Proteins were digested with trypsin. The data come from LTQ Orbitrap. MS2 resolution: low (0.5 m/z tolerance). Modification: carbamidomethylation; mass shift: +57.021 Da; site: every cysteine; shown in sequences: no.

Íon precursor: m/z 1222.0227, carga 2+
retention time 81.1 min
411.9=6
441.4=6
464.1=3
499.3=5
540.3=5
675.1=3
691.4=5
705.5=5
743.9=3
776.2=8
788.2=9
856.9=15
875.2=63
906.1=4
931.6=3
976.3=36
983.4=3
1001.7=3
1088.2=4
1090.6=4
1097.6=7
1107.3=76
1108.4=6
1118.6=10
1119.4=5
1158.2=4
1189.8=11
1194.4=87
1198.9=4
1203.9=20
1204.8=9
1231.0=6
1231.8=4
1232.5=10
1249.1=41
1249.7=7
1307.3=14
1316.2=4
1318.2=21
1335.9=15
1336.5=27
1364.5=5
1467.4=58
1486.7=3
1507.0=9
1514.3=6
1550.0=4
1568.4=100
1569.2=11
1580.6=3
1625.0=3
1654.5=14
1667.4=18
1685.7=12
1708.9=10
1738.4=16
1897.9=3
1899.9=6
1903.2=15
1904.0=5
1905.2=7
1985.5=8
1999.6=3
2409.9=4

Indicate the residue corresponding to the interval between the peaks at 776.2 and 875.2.
The match is valine (V): gap 99.0, residue mass 99.1.

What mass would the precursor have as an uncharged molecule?
That works out to 2442.031 Da: (m/z − 1.00728) × 2.

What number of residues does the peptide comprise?
21 amino acid residues.

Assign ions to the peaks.
1107.3	y9
1194.4	y10 +S
1307.3	y11 +L
1467.4	y12 +C
1568.4	y13 +T
1667.4	y14 +V
1999.6	y17 +TCA
776.2	b7
875.2	b8 +V
976.3	b9 +T
1249.1	b11 +CL
1336.5	b12 +S
856.9	b8-H2O
1318.2	b12-H2O
1985.5	b17-NH3
1738.4	y15 or b15-H2O
1108.4	y9 isotope

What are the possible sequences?
1. NVDDTCAVTCLSPCYFVPNPN	99%

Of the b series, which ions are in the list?
b7, b8, b9, b11 and b12.

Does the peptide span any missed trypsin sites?
No, none.

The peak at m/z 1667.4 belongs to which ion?
m/z 1667.4, ion y14, the last 14 residues (VTCLSPCYFVPNPN), charge 1+.